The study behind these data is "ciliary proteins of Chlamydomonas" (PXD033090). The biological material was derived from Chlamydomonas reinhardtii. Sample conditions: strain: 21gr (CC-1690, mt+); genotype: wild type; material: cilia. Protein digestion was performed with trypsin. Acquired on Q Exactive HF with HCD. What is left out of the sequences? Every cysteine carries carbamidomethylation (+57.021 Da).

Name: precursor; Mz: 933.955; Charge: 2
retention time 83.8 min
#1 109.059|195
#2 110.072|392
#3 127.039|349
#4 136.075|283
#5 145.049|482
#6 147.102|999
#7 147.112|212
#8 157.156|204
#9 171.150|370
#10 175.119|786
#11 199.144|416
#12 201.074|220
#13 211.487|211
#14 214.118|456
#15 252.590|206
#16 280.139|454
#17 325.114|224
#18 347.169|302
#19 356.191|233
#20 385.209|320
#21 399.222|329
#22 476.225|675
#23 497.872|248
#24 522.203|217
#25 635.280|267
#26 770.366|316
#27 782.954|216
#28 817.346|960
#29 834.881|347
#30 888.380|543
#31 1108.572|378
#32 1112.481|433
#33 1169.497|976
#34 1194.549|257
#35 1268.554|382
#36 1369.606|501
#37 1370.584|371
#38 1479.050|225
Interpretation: VVEGLTVGSHAPEDWDR (confidence 99%)
Mods: none; Monoisotopic mass: 1865.8908 Da; Bonds covered: 11 of 16; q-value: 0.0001; Species: Chlamydomonas reinhardtii; Precursor neutral mass: 1865.895 Da; Order not fixed by the main ion series: S9-H10, P12-D14, W15-D16
Matched peaks: [(110.072, "imm H"), (171.150, "a2"), (175.119, "y1"), (199.144, "b2"), (385.209, "b4"), (399.222, "int(VEGL)"), (476.225, "y3"), (770.366, "y14 2+"), (817.346, "y6"), (834.881, "y15 2+"), (888.380, "y7"), (1112.481, "y9"), (1169.497, "y10"), (1268.554, "y11"), (1369.606, "y12")]